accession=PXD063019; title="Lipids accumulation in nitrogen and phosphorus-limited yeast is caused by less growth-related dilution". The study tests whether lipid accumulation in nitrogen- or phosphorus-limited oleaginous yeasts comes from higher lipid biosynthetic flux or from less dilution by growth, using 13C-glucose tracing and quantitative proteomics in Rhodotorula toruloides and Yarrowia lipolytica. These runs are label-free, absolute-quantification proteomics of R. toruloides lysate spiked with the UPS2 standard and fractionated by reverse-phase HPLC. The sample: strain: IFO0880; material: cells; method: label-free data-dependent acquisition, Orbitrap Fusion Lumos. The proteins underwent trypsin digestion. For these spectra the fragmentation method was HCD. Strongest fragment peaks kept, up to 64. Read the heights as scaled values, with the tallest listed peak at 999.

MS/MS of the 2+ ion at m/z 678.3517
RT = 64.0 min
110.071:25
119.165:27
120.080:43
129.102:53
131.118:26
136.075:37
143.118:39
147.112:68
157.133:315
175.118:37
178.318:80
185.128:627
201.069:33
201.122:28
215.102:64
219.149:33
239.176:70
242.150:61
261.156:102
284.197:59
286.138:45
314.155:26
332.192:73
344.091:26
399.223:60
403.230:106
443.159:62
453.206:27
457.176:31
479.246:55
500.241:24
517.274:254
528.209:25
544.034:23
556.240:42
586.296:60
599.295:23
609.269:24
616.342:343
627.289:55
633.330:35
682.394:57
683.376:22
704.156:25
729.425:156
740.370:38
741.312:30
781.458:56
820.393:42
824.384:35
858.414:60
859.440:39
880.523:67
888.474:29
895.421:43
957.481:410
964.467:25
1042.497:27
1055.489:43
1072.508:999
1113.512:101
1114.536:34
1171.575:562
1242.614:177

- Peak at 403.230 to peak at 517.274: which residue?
  The separation is 114.044, consistent with asparagine (N) at residue mass 114.043.

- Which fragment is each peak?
  147.112 (y1 +K), 261.156 (y2 +N), 332.192 (y3 +A), 403.230 (y4 +A), 517.274 (y5 +N), 616.342 (y6 +V), 729.425 (y7 +I), 957.481 (y8 +C(nem)), 479.246 (y8 2+), 1072.508 (y9 +D), 1171.575 (y10 +V), 586.296 (y10 2+), 1242.614 (y11 +A), 185.128 (b2 +LA), 284.197 (b3 +V), 399.223 (b4 +D), 740.370 (b6 +C(nem)I), 129.102 (y1-H2O), 500.241 (y5-NH3), 1055.489 (y9-NH3), 609.269 (b5-H2O), 157.133 (a2), 215.102 (VD internal), 286.138 (AVD internal), 344.091 (DC(nem) internal), 443.159 (VDC(nem) internal), 457.176 (DC(nem)I internal), 556.240 (VDC(nem)I internal)

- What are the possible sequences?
  #1 LAVDC(nem)IVNAANK 0.99